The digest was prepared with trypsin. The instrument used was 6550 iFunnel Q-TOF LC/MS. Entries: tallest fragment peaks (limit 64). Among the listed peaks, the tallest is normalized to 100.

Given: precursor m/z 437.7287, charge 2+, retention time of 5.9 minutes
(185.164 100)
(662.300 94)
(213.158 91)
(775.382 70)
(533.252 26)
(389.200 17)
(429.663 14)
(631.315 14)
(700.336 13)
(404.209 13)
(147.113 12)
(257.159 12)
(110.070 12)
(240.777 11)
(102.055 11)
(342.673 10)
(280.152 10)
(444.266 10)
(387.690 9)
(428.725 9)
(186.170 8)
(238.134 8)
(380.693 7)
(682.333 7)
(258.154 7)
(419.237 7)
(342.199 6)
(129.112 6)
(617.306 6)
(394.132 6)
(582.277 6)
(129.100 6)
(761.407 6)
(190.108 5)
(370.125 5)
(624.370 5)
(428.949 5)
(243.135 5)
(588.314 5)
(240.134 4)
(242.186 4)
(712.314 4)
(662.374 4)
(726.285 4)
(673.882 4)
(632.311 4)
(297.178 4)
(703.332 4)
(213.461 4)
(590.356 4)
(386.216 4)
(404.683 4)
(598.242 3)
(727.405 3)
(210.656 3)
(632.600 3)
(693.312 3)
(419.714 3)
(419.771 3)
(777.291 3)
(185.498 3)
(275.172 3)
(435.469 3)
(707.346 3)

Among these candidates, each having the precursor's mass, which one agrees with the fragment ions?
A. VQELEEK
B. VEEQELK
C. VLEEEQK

C.

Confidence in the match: firm
Fragment matches:
* 102.055 = immonium E
* 129.100 = y1-H2O
* 147.113 = y1
* 185.164 = a2
* 186.170 = a2 isotope
* 213.158 = b2
* 243.135 = int LE
* 257.159 = y2-H2O
* 275.172 = y2
* 342.199 = b3
* 404.209 = y3
* 428.725 = precursor-H2O²⁺
* 533.252 = y4
* 582.277 = b5-H2O
* 662.300 = y5
* 775.382 = y6